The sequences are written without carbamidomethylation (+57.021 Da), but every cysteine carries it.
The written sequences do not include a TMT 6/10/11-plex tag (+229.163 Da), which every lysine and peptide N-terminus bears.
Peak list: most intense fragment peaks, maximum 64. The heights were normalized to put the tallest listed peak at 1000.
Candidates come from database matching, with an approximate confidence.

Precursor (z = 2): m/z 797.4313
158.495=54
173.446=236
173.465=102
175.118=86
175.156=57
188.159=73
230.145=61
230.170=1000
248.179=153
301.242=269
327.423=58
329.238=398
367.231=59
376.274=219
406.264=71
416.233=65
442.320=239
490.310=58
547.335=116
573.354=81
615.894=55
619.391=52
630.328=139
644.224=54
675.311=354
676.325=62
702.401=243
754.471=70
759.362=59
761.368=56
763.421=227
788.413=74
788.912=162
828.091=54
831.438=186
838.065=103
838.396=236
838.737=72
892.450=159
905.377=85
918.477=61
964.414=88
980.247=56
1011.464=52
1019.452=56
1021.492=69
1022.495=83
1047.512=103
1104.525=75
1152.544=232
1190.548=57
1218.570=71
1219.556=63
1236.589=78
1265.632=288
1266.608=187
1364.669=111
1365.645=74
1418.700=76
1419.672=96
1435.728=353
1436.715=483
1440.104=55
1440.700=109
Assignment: VLMEESEGNK
Certainty: near certain
Chemical formula: C62[13C]8H118N14[15N]2O23S | Intensity explained: 49%
Fragment matches:
tag ion: 230.170
a1: 301.242
b1: 329.238
y1: 376.274
b2: 442.320
y2: 490.310
y3: 547.335
b3: 573.354
b4: 702.401
y5: 763.421
precursor-H2O 2+: 788.413
precursor-NH3 2+: 788.912
b5: 831.438
y6: 892.450
b6: 918.477
y7: 1021.492
y7 isotope: 1022.495
b7: 1047.512
b8: 1104.525
y8: 1152.544
b9: 1218.570
y9: 1265.632

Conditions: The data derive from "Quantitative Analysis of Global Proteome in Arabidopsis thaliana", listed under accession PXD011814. Derived from Arabidopsis thaliana. Quantitative proteomics of Arabidopsis thaliana seedlings comparing the gr1 mutant with wild type. Samples were TMT 6-plex labelled, pooled and fractionated by high pH reverse-phase HPLC, so each run is one fraction of the mixed sample. The protease here was trypsin. Mass spectrometer Q Exactive, fragmentation HCD.